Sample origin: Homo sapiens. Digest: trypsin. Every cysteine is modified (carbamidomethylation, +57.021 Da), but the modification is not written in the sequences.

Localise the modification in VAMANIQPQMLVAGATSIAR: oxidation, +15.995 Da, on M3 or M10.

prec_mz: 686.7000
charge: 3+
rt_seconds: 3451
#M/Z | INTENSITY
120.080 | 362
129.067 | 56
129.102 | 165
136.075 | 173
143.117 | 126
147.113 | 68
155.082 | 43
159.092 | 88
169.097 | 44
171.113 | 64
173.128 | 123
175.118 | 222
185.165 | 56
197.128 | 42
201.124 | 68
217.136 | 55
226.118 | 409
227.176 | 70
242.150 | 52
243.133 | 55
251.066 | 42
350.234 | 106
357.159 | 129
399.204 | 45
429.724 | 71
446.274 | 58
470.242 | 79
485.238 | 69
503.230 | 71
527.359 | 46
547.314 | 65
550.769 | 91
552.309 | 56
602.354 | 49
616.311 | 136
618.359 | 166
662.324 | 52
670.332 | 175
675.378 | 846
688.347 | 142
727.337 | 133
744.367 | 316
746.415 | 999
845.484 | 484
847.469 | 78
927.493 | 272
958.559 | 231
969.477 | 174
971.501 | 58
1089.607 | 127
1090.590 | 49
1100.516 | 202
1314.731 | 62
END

The modification must be on M3, not on M10, to fit b_6 at 616.311, b_7 at 744.367 and b_9 at 969.477. The modification is on M3: VAM[+15.9949]ANIQPQMLVAGATSIAR.

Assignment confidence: secure
Peak annotations:
- AG internal, 129.067
- a_2, 143.117
- b_2, 171.113
- SI-CO internal, 173.128
- y_1, 175.118
- SI internal, 201.124
- QP internal, 226.118
- IQ internal, 242.150
- PQM internal, 357.159
- y_4, 446.274
- PQML internal, 470.242
- b_5, 503.230
- y_5, 547.314
- b_6-CH4SO, 552.309
- b_6, 616.311
- y_6, 618.359
- y_7, 675.378
- b_7-NH3, 727.337
- b_7, 744.367
- y_8, 746.415
- y_9, 845.484
- y_10, 958.559
- b_9, 969.477
- y_19-NH3++, 971.501
- y_11, 1089.607
- b_10, 1100.516
- y_13, 1314.731